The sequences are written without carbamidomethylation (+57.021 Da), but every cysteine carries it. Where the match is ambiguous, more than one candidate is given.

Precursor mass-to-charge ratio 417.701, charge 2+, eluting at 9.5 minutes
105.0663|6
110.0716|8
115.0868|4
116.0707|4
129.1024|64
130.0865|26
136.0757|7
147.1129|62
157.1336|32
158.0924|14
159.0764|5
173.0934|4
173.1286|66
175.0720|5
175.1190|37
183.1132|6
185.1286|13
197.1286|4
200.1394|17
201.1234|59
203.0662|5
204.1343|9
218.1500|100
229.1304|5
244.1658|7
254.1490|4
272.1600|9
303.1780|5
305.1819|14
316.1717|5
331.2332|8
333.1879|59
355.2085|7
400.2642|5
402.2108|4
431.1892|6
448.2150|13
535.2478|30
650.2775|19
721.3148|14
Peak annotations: 175.1190 is y1 +R, 333.1879 is y3 +SA, 448.2150 is y4 +N(+0.98), 535.2478 is y5 +S, 650.2775 is y6 +D, 721.3148 is y7 +A, 185.1286 is b2 +LA, 158.0924 is y1-NH3, 229.1304 is y2-NH3, 431.1892 is y4-NH3, 157.1336 is a2, 272.1600 is a3
Possible peptides: {"LADSN(+0.98)SAR": "confident"}
Mods: deamidation on N5
Calculated mass: 833.3879 Da
Protein match: Apolipophorins (apolpp, Q9V496)
Residues: 1233-1240
Measured neutral mass: 833.387 Da
Order taken from the database: S6-A7

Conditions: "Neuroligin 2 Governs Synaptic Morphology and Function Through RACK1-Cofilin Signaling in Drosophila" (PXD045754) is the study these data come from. organism=Drosophila melanogaster. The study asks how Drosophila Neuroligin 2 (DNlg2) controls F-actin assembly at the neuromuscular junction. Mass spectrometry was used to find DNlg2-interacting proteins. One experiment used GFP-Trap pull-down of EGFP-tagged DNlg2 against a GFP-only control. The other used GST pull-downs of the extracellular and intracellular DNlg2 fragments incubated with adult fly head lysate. Experimental condition: extract: affinity pull-down. The digest was prepared with trypsin. MS instrument: Q Exactive | fragmentation: HCD.